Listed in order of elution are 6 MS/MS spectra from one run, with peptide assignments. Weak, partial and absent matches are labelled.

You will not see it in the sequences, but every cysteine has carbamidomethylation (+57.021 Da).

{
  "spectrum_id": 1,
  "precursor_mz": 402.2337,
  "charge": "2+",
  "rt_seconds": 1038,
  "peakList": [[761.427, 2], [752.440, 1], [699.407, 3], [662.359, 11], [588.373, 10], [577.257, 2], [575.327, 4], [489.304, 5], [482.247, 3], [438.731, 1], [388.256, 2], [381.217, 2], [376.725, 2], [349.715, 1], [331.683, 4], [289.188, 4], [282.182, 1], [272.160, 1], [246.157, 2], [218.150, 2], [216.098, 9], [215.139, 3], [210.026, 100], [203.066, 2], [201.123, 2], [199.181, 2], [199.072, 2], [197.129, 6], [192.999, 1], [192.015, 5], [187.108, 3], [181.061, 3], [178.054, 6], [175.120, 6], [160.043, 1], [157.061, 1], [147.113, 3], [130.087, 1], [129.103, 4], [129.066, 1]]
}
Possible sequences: {"SQVTVAAK": "98%"}
Modifications: none | Elemental formula: C34H62N10O12 | Intensity explained: 21% | Source protein: Proton pump-interactor 1 (CHLRE_03g194350v5, A0A2K3DYI3) | Residues: 601-608
Assignments:
y6: 588.373
b2: 216.098
y5: 489.304
y3: 289.188
y1-H2O: 129.103
y7-NH3: 699.407
y1: 147.113
y2: 218.150
y2-NH3: 201.123
b2-NH3: 199.072
y4: 388.256
y1-NH3: 130.087
y7-H2O 2+: 349.715
y3-NH3: 272.160

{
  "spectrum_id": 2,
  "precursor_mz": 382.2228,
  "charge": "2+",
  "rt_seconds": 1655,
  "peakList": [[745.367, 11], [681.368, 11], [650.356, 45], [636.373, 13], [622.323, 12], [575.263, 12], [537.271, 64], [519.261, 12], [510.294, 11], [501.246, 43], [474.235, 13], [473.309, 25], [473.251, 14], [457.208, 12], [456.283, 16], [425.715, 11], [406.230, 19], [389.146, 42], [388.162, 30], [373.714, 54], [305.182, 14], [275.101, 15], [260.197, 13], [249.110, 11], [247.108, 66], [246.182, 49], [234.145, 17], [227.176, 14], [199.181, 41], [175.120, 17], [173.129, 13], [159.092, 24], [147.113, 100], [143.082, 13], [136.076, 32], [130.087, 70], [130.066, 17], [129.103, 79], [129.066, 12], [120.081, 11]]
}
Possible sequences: {"ILMTASK": "95%"}
Modifications: none | Elemental formula: C33H62N8O10S | Intensity explained: 48% | Source protein: Nitrogen assimilation regulatory protein (CHLRE_12g512400v5, A0A2K3D2H1) | Residues: 215-221
Assignments:
y1: 147.113
y1-H2O: 129.103
y1-NH3: 130.087
y5: 537.271
prec-NH3 2+: 373.714
y6: 650.356
a2: 199.181
y4: 406.230
y2: 234.145
y3: 305.182
b2: 227.176
y5-H2O: 519.261

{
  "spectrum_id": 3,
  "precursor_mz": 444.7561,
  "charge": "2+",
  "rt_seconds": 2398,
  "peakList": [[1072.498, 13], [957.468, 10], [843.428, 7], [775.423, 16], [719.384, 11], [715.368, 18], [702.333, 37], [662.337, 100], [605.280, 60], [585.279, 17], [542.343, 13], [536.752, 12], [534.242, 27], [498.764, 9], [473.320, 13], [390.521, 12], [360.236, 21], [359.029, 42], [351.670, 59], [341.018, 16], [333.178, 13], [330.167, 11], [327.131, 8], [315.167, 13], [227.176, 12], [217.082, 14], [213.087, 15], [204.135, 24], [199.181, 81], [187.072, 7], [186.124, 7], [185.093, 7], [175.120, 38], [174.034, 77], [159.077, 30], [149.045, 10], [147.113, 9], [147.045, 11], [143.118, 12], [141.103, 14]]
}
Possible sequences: {"LISELEGK": "85%"}
Modifications: none | Elemental formula: C39H69N9O14 | Intensity explained: 31% | Source protein: Uncharacterized protein (CHLRE_02g143050v5, A8J0R4) | Residues: 42-49
Assignments:
y6: 662.337
a2: 199.181
y2: 204.135
y7: 775.423
y3: 333.178
y3-H2O: 315.167
b2: 227.176
internal-ISE: 330.167
y1: 147.113
y2-H2O: 186.124

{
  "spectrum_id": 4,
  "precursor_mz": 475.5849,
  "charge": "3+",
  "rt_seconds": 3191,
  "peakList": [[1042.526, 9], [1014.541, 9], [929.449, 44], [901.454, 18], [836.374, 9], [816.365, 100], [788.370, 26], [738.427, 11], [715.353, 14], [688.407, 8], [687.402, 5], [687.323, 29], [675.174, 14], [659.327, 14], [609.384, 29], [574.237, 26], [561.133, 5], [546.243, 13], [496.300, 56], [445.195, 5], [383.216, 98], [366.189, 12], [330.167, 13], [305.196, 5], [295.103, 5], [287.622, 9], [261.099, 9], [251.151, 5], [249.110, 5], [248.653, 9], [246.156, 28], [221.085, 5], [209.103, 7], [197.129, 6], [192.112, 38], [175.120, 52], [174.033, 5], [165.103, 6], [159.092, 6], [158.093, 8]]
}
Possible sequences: not identified

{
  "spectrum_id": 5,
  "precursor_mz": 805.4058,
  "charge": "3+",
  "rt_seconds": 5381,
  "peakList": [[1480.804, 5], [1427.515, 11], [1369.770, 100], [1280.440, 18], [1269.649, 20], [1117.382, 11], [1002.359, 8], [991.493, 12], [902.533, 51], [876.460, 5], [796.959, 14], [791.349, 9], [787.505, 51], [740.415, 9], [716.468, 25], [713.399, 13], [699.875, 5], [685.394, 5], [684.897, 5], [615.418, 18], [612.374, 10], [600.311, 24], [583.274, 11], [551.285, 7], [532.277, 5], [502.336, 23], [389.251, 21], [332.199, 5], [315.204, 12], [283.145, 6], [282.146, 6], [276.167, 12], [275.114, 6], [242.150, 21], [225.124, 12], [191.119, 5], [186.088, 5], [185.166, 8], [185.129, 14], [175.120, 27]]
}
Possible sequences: no reliable match

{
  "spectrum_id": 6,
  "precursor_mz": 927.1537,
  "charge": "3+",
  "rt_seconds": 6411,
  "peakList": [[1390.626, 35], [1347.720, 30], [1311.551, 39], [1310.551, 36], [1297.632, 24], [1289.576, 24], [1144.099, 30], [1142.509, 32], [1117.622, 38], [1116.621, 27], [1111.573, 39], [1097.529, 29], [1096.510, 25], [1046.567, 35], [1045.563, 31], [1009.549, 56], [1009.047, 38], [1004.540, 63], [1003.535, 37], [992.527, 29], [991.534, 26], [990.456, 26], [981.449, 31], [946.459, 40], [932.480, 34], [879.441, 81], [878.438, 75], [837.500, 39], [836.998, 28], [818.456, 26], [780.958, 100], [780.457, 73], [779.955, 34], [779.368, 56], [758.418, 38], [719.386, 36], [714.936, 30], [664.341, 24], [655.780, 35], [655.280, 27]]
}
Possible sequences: no peptide assigned

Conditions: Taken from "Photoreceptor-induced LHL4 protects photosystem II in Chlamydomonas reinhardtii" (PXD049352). The sample comes from Chlamydomonas reinhardtii. Digest: trypsin. Which instrument? Orbitrap Exploris 480.